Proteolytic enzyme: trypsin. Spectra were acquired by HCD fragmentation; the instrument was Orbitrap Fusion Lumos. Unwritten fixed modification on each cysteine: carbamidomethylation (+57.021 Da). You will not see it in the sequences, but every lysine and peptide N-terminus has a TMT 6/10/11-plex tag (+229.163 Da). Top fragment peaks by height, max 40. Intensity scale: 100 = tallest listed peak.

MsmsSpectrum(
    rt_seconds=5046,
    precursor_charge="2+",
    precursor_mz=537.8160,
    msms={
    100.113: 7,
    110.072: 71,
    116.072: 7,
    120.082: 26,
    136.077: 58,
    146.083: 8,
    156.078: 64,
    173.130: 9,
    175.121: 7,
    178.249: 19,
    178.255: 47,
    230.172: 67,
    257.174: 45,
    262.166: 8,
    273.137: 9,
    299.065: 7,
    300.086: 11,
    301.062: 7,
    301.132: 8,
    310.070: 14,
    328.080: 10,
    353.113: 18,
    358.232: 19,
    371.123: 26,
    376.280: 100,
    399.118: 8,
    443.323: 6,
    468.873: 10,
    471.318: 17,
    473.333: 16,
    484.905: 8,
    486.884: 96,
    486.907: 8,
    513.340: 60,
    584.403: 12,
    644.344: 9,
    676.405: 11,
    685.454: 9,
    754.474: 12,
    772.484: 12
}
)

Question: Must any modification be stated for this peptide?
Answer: No modifications to list.

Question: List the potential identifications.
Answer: QLLTSFH
Probability correct: 99%
Runners-up: none close

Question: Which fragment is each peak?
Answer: y1 = 156.078, b1 = 358.232, b2 = 471.318, b3 = 584.403, b4 = 685.454, b5 = 772.484, b5-H2O = 754.474, a2 = 443.323, immonium H = 110.072, immonium F = 120.082, whole tag = 230.172

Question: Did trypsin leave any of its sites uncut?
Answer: No missed cleavages.